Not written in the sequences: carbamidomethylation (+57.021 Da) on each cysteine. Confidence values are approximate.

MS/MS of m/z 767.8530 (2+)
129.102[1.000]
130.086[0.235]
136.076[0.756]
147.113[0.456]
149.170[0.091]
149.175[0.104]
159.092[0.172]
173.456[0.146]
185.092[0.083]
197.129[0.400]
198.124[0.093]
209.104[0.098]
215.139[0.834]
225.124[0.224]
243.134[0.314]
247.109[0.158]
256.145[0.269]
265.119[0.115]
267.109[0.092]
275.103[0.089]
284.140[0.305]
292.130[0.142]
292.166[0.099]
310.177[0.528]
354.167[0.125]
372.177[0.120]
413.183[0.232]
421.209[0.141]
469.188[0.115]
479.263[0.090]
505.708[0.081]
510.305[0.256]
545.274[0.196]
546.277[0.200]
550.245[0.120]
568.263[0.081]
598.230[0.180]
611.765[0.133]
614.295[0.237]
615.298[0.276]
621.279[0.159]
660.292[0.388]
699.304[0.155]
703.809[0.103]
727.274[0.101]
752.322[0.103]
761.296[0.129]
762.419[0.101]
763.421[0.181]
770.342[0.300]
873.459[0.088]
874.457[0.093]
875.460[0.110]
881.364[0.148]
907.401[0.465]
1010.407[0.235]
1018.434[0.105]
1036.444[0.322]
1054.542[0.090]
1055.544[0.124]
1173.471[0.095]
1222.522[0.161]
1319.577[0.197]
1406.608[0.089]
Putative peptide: KSPWEHAMEEYK (prob. 99%)
Mods: none
Theoretical neutral mass: 1533.6922 Da
Organism: Fusobacterium nucleatum
Neutral mass: 1533.691 Da
Peak labels:
129.102[1.000] = y_1-H2O
130.086[0.235] = y_1-NH3
136.076[0.756] = imm Y
147.113[0.456] = y_1
149.170[0.091] = unknown
149.175[0.104] = unknown
159.092[0.172] = imm W
173.456[0.146] = unknown
185.092[0.083] = unknown
197.129[0.400] = unknown
198.124[0.093] = b_2-H2O
209.104[0.098] = unknown
215.139[0.834] = unknown
225.124[0.224] = unknown
243.134[0.314] = unknown
247.109[0.158] = unknown
256.145[0.269] = unknown
265.119[0.115] = unknown
267.109[0.092] = unknown
275.103[0.089] = unknown
284.140[0.305] = unknown
292.130[0.142] = unknown
292.166[0.099] = y_2-H2O
310.177[0.528] = y_2
354.167[0.125] = unknown
372.177[0.120] = unknown
413.183[0.232] = internal PWE
421.209[0.141] = y_3-H2O
469.188[0.115] = internal EHAM
479.263[0.090] = unknown
505.708[0.081] = unknown
510.305[0.256] = unknown
545.274[0.196] = unknown
546.277[0.200] = unknown
550.245[0.120] = internal PWEH
568.263[0.081] = y_4
598.230[0.180] = unknown
611.765[0.133] = y_9++
614.295[0.237] = unknown
615.298[0.276] = unknown
621.279[0.159] = internal PWEHA
660.292[0.388] = y_10++
699.304[0.155] = y_5
703.809[0.103] = y_11++
727.274[0.101] = unknown
752.322[0.103] = internal PWEHAM
761.296[0.129] = unknown
762.419[0.101] = unknown
763.421[0.181] = unknown
770.342[0.300] = y_6
873.459[0.088] = unknown
874.457[0.093] = unknown
875.460[0.110] = unknown
881.364[0.148] = unknown
907.401[0.465] = y_7
1010.407[0.235] = unknown
1018.434[0.105] = y_8-H2O
1036.444[0.322] = y_8
1054.542[0.090] = unknown
1055.544[0.124] = unknown
1173.471[0.095] = unknown
1222.522[0.161] = y_9
1319.577[0.197] = y_10
1406.608[0.089] = y_11

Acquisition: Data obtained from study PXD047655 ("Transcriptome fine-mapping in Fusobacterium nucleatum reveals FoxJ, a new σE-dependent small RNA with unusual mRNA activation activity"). The analysed material came from Fusobacterium nucleatum subsp. nucleatum ATCC 23726. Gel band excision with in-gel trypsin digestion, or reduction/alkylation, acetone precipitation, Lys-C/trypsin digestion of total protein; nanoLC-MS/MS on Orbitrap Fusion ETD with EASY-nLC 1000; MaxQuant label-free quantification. Recorded for this sample: strain: ATCC 23726; material: cells; genome: NZ_CP028109.1. Proteins were cut into peptides with trypsin. MS instrument: Orbitrap Fusion | fragmentation: HCD.